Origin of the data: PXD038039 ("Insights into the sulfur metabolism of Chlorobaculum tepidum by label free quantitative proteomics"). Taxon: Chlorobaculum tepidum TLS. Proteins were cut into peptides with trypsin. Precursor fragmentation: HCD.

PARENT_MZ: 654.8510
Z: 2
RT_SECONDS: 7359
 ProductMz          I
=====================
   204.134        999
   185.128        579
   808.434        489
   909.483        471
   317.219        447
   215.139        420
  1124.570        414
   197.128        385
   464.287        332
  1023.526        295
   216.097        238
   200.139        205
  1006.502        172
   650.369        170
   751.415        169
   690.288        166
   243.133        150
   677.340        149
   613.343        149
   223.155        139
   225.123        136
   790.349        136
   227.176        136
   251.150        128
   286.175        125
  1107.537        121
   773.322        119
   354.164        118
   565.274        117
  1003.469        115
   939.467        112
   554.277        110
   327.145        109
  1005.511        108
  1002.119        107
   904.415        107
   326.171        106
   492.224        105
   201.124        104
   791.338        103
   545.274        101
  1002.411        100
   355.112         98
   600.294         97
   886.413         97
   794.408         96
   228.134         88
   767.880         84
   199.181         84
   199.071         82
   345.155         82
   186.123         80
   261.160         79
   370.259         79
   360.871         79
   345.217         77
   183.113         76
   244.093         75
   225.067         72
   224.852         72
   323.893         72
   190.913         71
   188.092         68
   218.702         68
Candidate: ALTNTGTWFIGK
Chance of being right: 0.99
Modifications: none
Monoisotopic mass: 1307.6874 Da
Mass error: +0.0 ppm
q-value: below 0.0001
Protein match: Helicase HerA central domain-containing protein (CT1094, Q8KDF6)
Residues: 380-391
Residues whose order the peaks leave open: A1-L2, G11-K12
Labelled peaks: 185.13 = b2, 186.12 = y2-H2O, 197.13 = int(LT-H2O), 204.13 = y2, 215.14 = int(LT), 216.10 = int(TN), 261.16 = int(FI), 286.18 = b3, 317.22 = y3, 327.15 = int(GTW-H2O), 345.16 = int(GTW), 464.29 = y4, 492.22 = int(GTWF), 554.28 = y10-NH3++, 650.37 = y5, 751.42 = y6, 808.43 = y7, 909.48 = y8, 1005.51 = y9-H2O, 1006.50 = y9-NH3, 1023.53 = y9, 1107.54 = y10-NH3, 1124.57 = y10